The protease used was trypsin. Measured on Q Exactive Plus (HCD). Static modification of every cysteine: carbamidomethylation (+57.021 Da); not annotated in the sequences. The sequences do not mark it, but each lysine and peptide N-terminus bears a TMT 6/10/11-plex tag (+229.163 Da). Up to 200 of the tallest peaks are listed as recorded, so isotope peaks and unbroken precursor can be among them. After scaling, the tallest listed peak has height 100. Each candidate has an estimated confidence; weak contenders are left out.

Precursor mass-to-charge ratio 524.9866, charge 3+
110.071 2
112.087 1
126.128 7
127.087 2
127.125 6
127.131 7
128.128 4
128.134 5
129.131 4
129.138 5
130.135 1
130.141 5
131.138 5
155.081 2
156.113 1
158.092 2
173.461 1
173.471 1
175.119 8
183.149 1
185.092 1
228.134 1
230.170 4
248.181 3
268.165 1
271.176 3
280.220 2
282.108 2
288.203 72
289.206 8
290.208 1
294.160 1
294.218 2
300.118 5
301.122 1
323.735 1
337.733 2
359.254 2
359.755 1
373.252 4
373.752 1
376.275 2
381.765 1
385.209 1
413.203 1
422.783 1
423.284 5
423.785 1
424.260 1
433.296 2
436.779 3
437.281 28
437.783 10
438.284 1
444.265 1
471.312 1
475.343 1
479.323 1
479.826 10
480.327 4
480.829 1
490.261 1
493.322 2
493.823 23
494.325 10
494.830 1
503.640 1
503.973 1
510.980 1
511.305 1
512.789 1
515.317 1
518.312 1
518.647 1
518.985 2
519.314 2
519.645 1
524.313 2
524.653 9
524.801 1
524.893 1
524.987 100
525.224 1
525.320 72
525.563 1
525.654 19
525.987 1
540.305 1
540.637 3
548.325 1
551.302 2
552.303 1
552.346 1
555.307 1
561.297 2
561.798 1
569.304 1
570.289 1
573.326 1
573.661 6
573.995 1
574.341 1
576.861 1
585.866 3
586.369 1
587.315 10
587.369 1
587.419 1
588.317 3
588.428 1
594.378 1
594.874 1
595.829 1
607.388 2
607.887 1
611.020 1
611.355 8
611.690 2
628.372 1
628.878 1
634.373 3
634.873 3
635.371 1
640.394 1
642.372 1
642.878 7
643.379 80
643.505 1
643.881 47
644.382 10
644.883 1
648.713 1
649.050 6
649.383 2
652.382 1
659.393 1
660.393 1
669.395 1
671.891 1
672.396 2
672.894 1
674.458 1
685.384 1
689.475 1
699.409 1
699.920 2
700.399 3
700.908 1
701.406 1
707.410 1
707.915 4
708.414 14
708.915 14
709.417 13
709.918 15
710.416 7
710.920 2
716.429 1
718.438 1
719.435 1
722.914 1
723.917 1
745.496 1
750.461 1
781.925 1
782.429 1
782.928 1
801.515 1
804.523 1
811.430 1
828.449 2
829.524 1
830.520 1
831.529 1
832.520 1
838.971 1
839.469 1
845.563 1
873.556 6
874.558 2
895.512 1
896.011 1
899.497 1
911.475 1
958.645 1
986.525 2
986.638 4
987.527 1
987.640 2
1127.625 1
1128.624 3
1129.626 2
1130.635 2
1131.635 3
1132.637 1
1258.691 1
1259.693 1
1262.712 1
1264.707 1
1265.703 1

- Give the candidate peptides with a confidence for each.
  KSAQIPSDLR (near certain)

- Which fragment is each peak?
  524.987 p+++; 643.379 b(8)++; 288.203 y(2); 525.320 p+++ isotope; 643.881 b(8)++ isotope; 437.281 b(4)++; 493.823 b(5)++; 525.654 p+++ 2nd isotope; 494.325 b(5)++ isotope; 644.382 b(8)++ 2nd isotope; 587.315 y(5); 437.783 b(4)++ isotope; 289.206 y(2) isotope; 175.119 y(1); 127.131 tag reporter; 126.128 tag reporter; 873.556 b(4); 127.125 tag reporter; 130.141 tag reporter; 131.138 tag reporter; 300.118 internal PSD; 128.134 tag reporter; 129.138 tag reporter; 128.128 tag reporter; 129.131 tag reporter; 373.252 b(3)++; 230.170 intact tag; 986.638 b(5); 585.866 b(7)++; 700.399 y(6); 634.873 b(8)-H2O++ isotope; 271.176 y(2)-NH3; 588.317 y(5) isotope; 634.373 b(8)-H2O++; 699.920 b(9)++; 518.985 p-H2O+++; 519.314 p-H2O+++ isotope; 986.525 y(9); 987.640 b(5) isotope; 874.558 b(4) isotope; 337.733 b(2)++; 158.092 y(1)-NH3; 828.449 y(7); 294.218 b(1)++; 282.108 internal PSD-H2O; 494.830 b(5)++ 2nd isotope; 701.406 y(6) isotope; 745.496 b(3); 570.289 y(5)-NH3; 519.645 p-H2O+++ 2nd isotope; 958.645 a(5); 635.371 b(8)-H2O++ 2nd isotope; 899.497 y(8); 413.203 internal IPSD; 586.369 b(7)++ isotope; 987.527 y(9) isotope; 373.752 b(3)++ isotope; 438.284 b(4)++ 2nd isotope; 845.563 a(4); 301.122 internal PSD isotope; 490.261 y(4); 112.087 imm. R-NH3; 644.883 b(8)++ 3rd isotope; 674.458 b(2); 185.092 internal PS; 290.208 y(2) 2nd isotope; 130.135 tag reporter; 525.987 p+++ 3rd isotope; 811.430 y(7)-NH3; 294.160 y(5)++; 569.304 y(5)-H2O; 576.861 b(7)-H2O++